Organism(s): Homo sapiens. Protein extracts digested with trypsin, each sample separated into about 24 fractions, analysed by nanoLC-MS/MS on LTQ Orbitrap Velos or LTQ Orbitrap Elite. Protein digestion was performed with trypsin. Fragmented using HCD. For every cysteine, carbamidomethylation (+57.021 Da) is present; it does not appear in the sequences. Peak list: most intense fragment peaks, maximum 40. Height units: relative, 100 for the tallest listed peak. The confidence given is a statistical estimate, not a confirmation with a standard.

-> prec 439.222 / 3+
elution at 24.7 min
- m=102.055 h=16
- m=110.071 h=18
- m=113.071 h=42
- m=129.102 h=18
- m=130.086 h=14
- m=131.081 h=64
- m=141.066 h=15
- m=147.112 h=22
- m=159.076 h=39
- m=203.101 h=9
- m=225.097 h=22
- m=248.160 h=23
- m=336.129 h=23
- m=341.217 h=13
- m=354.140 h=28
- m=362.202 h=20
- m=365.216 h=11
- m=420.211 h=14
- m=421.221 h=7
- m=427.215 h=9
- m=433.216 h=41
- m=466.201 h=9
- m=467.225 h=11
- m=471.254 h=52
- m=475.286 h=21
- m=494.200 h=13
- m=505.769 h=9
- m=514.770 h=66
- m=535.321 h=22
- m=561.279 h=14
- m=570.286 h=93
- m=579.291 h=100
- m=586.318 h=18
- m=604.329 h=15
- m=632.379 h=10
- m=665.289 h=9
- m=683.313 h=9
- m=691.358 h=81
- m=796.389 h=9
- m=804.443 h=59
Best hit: GTESHLSELNTK (0.99)
Mods: none
Chemical formula: C54H90N16O22
Explained intensity: 84%
Cleavages seen: 11 of 11
Organism: Homo sapiens
Measured neutral mass: 1314.644 Da
Residues whose order the peaks leave open: none
Annotation:
- immonium E, 102.06
- immonium H, 110.07
- y1-18, 129.10
- y1-17, 130.09
- a2, 131.08
- b2-18, 141.07
- y1, 147.11
- b2, 159.08
- internal SH, 225.10
- y2, 248.16
- internal ESH-18, 336.13
- internal ESH, 354.14
- y3, 362.20
- y11^3, 420.21
- precursor-18^3, 433.22
- internal ESHL, 467.23
- y8^2, 471.25
- y4, 475.29
- b5-18, 494.20
- y9-18^2, 505.77
- y9^2, 514.77
- y10-18^2, 570.29
- y10^2, 579.29
- y5-18, 586.32
- y5, 604.33
- y6, 691.36
- y7, 804.44